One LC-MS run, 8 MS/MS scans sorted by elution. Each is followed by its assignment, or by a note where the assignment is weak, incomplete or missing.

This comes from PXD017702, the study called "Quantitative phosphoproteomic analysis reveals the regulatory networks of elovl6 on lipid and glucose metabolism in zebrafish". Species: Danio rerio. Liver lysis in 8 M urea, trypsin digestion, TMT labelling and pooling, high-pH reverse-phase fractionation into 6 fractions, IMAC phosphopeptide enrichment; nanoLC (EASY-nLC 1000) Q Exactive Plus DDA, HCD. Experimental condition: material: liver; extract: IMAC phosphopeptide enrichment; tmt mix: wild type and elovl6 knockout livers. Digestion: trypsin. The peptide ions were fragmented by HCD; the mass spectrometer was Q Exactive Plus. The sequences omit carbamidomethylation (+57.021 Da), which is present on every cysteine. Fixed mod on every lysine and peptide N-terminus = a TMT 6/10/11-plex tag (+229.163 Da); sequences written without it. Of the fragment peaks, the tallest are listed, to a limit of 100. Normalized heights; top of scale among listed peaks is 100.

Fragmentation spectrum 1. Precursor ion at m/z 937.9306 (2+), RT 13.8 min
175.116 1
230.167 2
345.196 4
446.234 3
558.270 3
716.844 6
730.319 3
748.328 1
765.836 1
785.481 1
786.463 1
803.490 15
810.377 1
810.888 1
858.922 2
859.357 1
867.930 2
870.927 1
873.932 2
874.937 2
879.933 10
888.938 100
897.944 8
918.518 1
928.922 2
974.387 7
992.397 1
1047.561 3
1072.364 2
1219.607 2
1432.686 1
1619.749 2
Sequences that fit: {"DSGS[Phospho]GDEDKPSSR": "tentative", "DS[Phospho]GSGDEDKPSSR": "speculative"}
The peaks do not settle the modification site.
Taxon: Danio rerio
Peak identities for the leading candidate:
| m/z | ion |
|---|---|
| 175.116 | y1 |
| 230.167 | tag ion |
| 345.196 | b1 |
| 446.234 | y4 |
| 558.270 | b4-H3PO4 |
| 716.844 | y12-H3PO4++ |
| 730.319 | b6-H3PO4 |
| 765.836 | y12++ |
| 785.481 | y5-H2O |
| 786.463 | y5-NH3 |
| 803.490 | y5 |
| 859.357 | b7-H3PO4 |
| 888.938 | parent-H3PO4++ |
| 918.518 | y6 |
| 928.922 | parent-H2O++ |
| 974.387 | b8-H3PO4 |
| 1047.561 | y7 |
| 1072.364 | b8 |
| 1219.607 | y9 |
| 1432.686 | y12-H3PO4 |

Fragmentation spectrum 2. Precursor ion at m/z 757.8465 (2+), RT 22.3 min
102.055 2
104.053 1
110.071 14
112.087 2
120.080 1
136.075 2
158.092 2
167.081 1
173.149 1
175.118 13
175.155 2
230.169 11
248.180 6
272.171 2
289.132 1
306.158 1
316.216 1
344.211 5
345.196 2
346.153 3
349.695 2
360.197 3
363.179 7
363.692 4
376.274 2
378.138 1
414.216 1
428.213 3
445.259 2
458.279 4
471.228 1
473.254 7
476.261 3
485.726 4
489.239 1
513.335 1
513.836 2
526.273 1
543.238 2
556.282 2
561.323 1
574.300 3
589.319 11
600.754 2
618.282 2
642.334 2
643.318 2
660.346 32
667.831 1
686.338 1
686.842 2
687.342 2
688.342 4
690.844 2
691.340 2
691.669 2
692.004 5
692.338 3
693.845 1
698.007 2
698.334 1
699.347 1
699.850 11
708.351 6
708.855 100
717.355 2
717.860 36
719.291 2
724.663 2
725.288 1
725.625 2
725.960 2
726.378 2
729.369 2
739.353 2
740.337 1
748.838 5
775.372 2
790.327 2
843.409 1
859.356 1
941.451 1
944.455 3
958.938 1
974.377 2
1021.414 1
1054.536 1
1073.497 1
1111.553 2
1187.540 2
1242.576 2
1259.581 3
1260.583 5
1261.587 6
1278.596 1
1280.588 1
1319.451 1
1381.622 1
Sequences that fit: {"NETNS[Phospho]PSLGMR": "firm"}
Cleavages seen: 9 of 10 | Taxon: Danio rerio
Peak identities:
| m/z | ion |
|---|---|
| 102.055 | Imm-E |
| 104.053 | Imm-M |
| 112.087 | Imm-R-NH3 |
| 158.092 | y1-NH3 |
| 175.118 | y1 |
| 230.169 | tag ion |
| 289.132 | y2-NH3 |
| 306.158 | y2 |
| 316.216 | a1 |
| 344.211 | b1 |
| 346.153 | y3-NH3 |
| 363.179 | y3 |
| 445.259 | a2 |
| 473.254 | b2 |
| 476.261 | y4 |
| 574.300 | b3 |
| 642.334 | y6-H2O |
| 643.318 | y6-NH3 |
| 660.346 | y6 |
| 688.342 | b4 |
| 708.855 | parent-H3PO4++ |
| 729.369 | y7-H3PO4 |
| 748.838 | parent-H2O++ |
| 843.409 | y8-H3PO4 |
| 941.451 | b7-H3PO4 |
| 944.455 | y9-H3PO4 |
| 1021.414 | b7-H2O |
| 1054.536 | b8-H3PO4 |
| 1073.497 | y10-H3PO4 |
| 1111.553 | b9-H3PO4 |

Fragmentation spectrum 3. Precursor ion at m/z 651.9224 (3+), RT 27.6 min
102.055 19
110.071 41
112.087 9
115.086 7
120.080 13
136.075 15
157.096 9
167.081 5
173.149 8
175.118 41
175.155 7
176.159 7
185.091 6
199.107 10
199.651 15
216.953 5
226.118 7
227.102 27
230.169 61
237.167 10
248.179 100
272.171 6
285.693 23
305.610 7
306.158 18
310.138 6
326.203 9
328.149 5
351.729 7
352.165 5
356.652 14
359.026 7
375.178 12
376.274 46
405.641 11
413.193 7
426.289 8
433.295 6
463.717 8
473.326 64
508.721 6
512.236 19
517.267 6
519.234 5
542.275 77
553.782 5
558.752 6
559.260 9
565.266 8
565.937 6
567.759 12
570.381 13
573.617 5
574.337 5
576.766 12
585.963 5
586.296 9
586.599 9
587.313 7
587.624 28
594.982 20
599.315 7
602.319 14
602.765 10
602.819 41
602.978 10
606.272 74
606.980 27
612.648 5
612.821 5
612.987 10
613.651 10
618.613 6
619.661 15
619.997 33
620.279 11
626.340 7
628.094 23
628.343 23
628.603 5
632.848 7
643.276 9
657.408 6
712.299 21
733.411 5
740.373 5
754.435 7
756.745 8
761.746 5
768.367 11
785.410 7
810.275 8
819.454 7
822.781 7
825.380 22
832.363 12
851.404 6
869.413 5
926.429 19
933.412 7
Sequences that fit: {"M[Oxidation]GGDPETLS[Phospho]MHS[Phospho]MR": "firm"}
Cleavages seen: 6 of 13 | Taxon: Danio rerio
Peak identities:
| m/z | ion |
|---|---|
| 102.055 | Imm-E |
| 110.071 | Imm-H |
| 112.087 | Imm-R-NH3 |
| 175.118 | y1 |
| 230.169 | tag ion |
| 305.610 | y4++ |
| 306.158 | y2 |
| 375.178 | y3-H3PO4 |
| 405.641 | y6-H3PO4++ |
| 512.236 | y4-H3PO4 |
| 542.275 | b4-CH4SO |
| 606.272 | b4 |
| 643.276 | y5-H3PO4 |
| 768.367 | b6-CH4SO |
| 810.275 | y6-H3PO4 |
| 832.363 | b6 |
| 869.413 | b7-CH4SO |
| 933.412 | b7 |

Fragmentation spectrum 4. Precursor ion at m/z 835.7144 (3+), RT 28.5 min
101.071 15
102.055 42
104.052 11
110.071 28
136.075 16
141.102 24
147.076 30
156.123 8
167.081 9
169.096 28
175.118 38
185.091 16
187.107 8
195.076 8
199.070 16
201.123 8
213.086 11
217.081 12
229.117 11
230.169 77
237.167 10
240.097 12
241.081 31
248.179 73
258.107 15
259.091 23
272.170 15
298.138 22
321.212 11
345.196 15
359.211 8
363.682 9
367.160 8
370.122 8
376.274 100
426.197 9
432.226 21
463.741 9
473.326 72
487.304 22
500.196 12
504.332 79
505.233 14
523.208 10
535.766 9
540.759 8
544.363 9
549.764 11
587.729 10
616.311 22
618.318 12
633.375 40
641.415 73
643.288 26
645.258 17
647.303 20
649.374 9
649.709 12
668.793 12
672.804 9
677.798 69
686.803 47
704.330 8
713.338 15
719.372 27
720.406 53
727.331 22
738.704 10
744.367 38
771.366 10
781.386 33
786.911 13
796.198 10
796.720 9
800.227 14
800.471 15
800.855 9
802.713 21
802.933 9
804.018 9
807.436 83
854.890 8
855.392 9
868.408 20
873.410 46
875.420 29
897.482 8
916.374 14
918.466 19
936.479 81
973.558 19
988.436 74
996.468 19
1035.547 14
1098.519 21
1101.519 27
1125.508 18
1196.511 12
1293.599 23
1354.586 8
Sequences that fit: {"DSPSQEDIS[Phospho]DSVESSEQK": "good", "DSPSQEDISDS[Phospho]VESSEQK": "speculative"}
The peaks do not settle the modification site.
Cleavages seen: 14 of 17 | Taxon: Danio rerio
Peak identities for the leading candidate:
| m/z | ion |
|---|---|
| 101.071 | Imm-Q |
| 102.055 | Imm-E |
| 230.169 | tag ion |
| 345.196 | b1 |
| 376.274 | y1 |
| 432.226 | b2 |
| 487.304 | y2-NH3 |
| 504.332 | y2 |
| 616.311 | b4 |
| 633.375 | y3 |
| 720.406 | y4 |
| 744.367 | b5 |
| 807.436 | y5 |
| 855.392 | b6-H2O |
| 873.410 | b6 |
| 918.466 | y6-H2O |
| 936.479 | y6 |
| 988.436 | b7 |
| 1035.547 | y7 |
| 1101.519 | b8 |

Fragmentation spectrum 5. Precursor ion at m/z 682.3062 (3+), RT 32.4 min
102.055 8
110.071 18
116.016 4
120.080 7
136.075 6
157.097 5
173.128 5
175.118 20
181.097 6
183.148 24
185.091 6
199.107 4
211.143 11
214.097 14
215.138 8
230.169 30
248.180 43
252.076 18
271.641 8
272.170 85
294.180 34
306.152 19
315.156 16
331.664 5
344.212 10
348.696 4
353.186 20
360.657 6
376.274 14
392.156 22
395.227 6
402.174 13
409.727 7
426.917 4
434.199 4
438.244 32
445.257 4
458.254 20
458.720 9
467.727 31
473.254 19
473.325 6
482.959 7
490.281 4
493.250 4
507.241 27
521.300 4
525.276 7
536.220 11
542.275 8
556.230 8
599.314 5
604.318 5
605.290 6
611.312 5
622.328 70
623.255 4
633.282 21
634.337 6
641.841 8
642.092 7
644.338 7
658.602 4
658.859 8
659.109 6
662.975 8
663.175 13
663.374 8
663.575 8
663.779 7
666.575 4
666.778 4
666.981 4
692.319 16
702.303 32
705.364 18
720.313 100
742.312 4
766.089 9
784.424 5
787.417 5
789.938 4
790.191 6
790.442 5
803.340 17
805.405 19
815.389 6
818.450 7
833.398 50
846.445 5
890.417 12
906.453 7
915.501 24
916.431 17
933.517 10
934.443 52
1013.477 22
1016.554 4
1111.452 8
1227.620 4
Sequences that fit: {"NECSITPLT[Phospho]PSPS[Phospho]PR": "firm"}
Cleavages seen: 11 of 14 | Taxon: Danio rerio
Peak identities:
| m/z | ion |
|---|---|
| 102.055 | Imm-E |
| 157.097 | internal-PS-CO |
| 175.118 | y1 |
| 181.097 | internal-TP-H2O |
| 183.148 | internal-PL-CO |
| 185.091 | internal-PS |
| 199.107 | internal-TP |
| 211.143 | internal-PL |
| 215.138 | internal-IT |
| 230.169 | tag ion |
| 272.170 | y2 |
| 344.212 | b1 |
| 360.657 | y6++ |
| 392.156 | internal-PLT[Phospho] |
| 402.174 | y7-H3PO4++ |
| 438.244 | y4-H3PO4 |
| 445.257 | a2 |
| 458.720 | y8-H3PO4++ |
| 473.254 | b2 |
| 507.241 | y9-H3PO4++ |
| 525.276 | y5-H3PO4 |
| 536.220 | y4 |
| 556.230 | y9++ |
| 605.290 | a3 |
| 622.328 | y6-H3PO4 |
| 623.255 | y5 |
| 633.282 | b3 |
| 692.319 | a4 |
| 702.303 | b4-H2O |
| 720.313 | b4 |
| 803.340 | y7-H3PO4 |
| 805.405 | a5 |
| 815.389 | b5-H2O |
| 833.398 | b5 |
| 906.453 | a6 |
| 916.431 | b6-H2O |
| 934.443 | b6 |
| 1111.452 | y9 |
| 1227.620 | b9-H3PO4 |

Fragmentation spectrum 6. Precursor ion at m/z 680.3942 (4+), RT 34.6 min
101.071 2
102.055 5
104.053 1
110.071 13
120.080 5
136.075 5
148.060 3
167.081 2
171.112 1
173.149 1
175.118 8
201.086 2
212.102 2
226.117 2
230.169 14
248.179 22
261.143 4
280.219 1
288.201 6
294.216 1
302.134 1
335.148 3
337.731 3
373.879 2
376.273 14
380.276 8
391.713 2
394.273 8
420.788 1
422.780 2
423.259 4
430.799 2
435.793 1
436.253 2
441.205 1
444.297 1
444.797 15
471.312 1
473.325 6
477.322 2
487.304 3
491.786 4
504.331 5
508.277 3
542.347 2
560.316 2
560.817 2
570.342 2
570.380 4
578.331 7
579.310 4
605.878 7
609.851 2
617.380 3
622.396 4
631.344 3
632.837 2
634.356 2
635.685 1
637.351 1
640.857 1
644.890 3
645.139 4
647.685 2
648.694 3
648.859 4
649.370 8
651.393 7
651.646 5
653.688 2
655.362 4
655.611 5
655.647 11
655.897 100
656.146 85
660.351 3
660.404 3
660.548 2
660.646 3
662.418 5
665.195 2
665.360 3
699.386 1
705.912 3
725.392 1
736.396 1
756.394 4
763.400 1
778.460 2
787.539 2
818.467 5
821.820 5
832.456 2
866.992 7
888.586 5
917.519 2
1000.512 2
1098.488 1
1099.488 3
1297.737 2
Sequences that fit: {"KSITPPQLPSKPSSQS[Phospho]LR": "tentative", "KSITPPQLPSKPS[Phospho]SQSLR": "speculative", "KSITPPQLPSKPSS[Phospho]QSLR": "speculative"}
The peaks do not settle the modification site.
Taxon: Danio rerio
Peak identities for the leading candidate:
| m/z | ion |
|---|---|
| 101.071 | Imm-Q |
| 175.118 | y1 |
| 230.169 | tag ion |
| 288.201 | y2 |
| 294.216 | b1++ |
| 337.731 | b2++ |
| 394.273 | b3++ |
| 435.793 | b4-H2O++ |
| 436.253 | internal-PPQL |
| 444.797 | b4++ |
| 542.347 | internal-PSK |
| 605.878 | b7++ |
| 622.396 | b11+++ |
| 649.370 | y10-H3PO4++ |
| 655.897 | parent-H3PO4++++ |
| 656.146 | parent-H3PO4++++ isotope |
| 662.418 | b8++ |
| 705.912 | y11-H3PO4++ |
| 756.394 | y7-H3PO4 |
| 787.539 | b3 |
| 818.467 | y13-H3PO4++ |
| 866.992 | y14-H3PO4++ |
| 888.586 | b4 |
| 917.519 | y15-H3PO4++ |
| 1297.737 | y10-H3PO4 |

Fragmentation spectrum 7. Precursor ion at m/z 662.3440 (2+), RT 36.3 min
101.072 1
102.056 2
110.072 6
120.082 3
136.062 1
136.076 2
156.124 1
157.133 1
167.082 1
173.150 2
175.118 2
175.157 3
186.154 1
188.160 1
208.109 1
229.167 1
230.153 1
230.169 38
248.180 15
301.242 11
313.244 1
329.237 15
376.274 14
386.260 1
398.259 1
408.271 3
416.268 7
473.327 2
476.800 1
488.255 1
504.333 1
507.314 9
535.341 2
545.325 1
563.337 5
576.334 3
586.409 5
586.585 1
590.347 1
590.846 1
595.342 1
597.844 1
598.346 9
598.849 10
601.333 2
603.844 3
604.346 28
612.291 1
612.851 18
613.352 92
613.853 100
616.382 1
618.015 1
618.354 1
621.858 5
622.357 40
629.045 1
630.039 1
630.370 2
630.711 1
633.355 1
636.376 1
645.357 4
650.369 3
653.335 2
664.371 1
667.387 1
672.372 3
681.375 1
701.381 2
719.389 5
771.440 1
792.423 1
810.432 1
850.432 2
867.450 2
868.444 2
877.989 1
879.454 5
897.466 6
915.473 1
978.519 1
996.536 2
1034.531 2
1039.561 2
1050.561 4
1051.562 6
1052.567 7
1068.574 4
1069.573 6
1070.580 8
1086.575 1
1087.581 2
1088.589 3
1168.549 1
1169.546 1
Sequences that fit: {"VSFSS[Phospho]MK": "good"}
Cleavages seen: 6 of 6 | Taxon: Danio rerio
Peak identities:
| m/z | ion |
|---|---|
| 120.082 | Imm-F |
| 230.169 | tag ion |
| 301.242 | a1 |
| 329.237 | b1 |
| 376.274 | y1 |
| 398.259 | b2-H2O |
| 416.268 | b2 |
| 507.314 | y2 |
| 535.341 | a3 |
| 545.325 | b3-H2O |
| 563.337 | b3 |
| 576.334 | y3-H3PO4 |
| 613.352 | parent-H3PO4++ |
| 613.853 | parent-H3PO4++ isotope |
| 650.369 | b4 |
| 653.335 | parent-H2O++ |
| 719.389 | b5-H3PO4 |
| 810.432 | y5-H3PO4 |
| 850.432 | b6-H3PO4 |
| 897.466 | y6-H3PO4 |

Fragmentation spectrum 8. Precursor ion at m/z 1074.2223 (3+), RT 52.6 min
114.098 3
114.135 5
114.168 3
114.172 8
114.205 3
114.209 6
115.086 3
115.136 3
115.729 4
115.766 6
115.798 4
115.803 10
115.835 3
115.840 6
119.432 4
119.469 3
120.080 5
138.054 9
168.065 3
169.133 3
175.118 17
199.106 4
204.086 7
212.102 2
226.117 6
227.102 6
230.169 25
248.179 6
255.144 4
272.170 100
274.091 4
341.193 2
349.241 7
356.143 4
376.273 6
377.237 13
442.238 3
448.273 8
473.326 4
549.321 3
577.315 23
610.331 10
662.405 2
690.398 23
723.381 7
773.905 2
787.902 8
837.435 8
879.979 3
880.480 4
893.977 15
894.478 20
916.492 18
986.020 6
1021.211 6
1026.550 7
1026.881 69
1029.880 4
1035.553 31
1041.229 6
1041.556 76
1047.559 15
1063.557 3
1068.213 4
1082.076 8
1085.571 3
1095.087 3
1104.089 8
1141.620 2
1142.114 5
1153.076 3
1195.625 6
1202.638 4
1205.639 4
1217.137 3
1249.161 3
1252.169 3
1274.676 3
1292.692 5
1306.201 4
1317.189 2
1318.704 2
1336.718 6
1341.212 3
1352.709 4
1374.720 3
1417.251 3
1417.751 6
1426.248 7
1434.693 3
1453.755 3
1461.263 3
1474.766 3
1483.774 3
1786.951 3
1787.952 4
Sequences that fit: {"FAELPEFRPEEVLPSPTLQSLATS[Phospho]PR": "firm"}
Cleavages seen: 18 of 25 | Taxon: Danio rerio
Peak identities:
| m/z | ion |
|---|---|
| 120.080 | Imm-F |
| 175.118 | y1 |
| 199.106 | internal-PT |
| 227.102 | internal-PE |
| 230.169 | tag ion |
| 255.144 | y2-NH3 |
| 272.170 | y2 |
| 341.193 | y3-H3PO4 |
| 349.241 | a1 |
| 356.143 | internal-PEE |
| 377.237 | b1 |
| 442.238 | y4-H3PO4 |
| 448.273 | b2 |
| 549.321 | a3 |
| 577.315 | b3 |
| 610.331 | b8++ |
| 662.405 | a4 |
| 690.398 | b4 |
| 723.381 | b10++ |
| 787.902 | b11++ |
| 837.435 | b12++ |
| 893.977 | b13++ |
| 894.478 | b13++ isotope |
| 916.492 | b6 |
| 986.020 | b15++ |
| 1041.556 | parent-H3PO4+++ |
| 1063.557 | b7 |
| 1068.213 | parent-H2O+++ |
| 1104.089 | y20-H3PO4++ |
| 1141.620 | b18++ |
| 1142.114 | b18++ isotope |
| 1153.076 | y20++ |
| 1202.638 | b8-NH3 |
| 1205.639 | b19++ |
| 1217.137 | y22-H3PO4++ |
| 1249.161 | b20++ |
| 1336.718 | y13-H3PO4 |
| 1341.212 | b22++ |
| 1426.248 | b24-H3PO4++ |
| 1434.693 | y13 |
| 1474.766 | b25-H3PO4++ |
| 1786.951 | b13 |
| 1787.952 | b13 isotope |